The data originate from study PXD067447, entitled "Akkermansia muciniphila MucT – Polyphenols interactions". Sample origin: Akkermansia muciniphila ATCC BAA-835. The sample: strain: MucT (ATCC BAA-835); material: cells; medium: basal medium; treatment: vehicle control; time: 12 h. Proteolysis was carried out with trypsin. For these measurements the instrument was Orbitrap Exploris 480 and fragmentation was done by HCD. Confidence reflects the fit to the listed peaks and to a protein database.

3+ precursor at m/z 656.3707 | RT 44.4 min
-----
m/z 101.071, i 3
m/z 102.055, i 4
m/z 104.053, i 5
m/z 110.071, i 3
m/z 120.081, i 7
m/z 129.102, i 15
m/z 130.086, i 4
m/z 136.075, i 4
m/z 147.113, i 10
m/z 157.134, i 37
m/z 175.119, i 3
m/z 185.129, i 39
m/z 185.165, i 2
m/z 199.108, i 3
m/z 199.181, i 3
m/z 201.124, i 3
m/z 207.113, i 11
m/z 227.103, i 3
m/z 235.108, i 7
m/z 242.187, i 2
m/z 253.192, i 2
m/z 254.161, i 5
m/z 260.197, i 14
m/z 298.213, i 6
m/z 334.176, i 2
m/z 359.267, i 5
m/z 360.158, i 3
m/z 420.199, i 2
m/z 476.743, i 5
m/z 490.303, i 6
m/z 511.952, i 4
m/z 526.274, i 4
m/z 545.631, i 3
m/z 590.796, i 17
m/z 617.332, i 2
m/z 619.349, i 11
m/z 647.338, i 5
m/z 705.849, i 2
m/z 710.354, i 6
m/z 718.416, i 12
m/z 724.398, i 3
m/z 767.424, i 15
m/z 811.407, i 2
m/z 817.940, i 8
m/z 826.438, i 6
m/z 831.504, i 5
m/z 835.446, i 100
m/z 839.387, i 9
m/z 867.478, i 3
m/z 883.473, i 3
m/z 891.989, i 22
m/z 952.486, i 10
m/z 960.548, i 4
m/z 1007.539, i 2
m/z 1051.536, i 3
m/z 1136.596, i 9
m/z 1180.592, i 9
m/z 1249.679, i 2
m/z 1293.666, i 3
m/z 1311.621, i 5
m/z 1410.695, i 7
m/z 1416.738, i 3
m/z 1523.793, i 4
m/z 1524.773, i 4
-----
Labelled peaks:
  147.11 y1 +K
  260.20 y2 +L
  359.27 y3 +V
  490.30 y4 +M
  619.35 y5 +E
  718.42 y6 +V
  831.50 y7 +L
  960.55 y8 +E
  1416.74 y12
  835.45 y14^2+ +PR
  891.99 y15^2+ +I
  185.13 b2 +AL
  298.21 b3 +I
  1136.60 b10
  1249.68 b11 +L
  129.10 y1-H2O
  130.09 y1-NH3
  242.19 y2-H2O
  826.44 y14-H2O^2+
  883.47 y15-NH3^2+
  157.13 a2
  199.11 int(PE-CO)
  227.10 int(PE)
  254.16 int(PR)
  360.16 int(VEM)
  102.06 immonium E
  104.05 immonium M
Best hit: ALIPRPETEELVEMVLK (prob. 0.99)
Modified residues: none
Calculated monoisotopic mass: 1966.0809 Da
Cleavages seen: 11 of 16
Measured neutral mass: 1966.090 Da
Stretches of unproven order: A1-L2, P4-R5, P6-E9